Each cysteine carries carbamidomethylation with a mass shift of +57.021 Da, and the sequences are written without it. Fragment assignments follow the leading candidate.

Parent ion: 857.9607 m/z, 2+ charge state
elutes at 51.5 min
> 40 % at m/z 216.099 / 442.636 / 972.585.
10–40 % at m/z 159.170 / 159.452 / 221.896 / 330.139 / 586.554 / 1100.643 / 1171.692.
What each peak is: 216.099 = b2, 972.585 = y9, 1100.643 = y10, 1171.692 = y11, 330.139 = b3
Proposed sequence: SQNVDAQATATLQVLR
Probability correct: 90%
Chemical formula: C71H123N23O26 | Theoretical neutral mass: 1713.9010 Da | Error: +3.4 ppm | Bonds covered: 5 of 15 | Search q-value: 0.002 | Peptide ends: one end was not made by the enzyme | Order not fixed by the main ion series: S1-Q2, V4-D5, A8-R16

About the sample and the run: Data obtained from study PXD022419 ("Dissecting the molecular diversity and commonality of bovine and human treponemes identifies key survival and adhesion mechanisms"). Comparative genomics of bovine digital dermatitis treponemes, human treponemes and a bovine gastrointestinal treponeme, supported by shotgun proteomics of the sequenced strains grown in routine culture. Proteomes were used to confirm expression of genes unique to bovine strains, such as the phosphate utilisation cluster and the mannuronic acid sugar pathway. Recorded for this sample: material: cell pellet. enzyme=trypsin. The mass spectrometer was Q Exactive.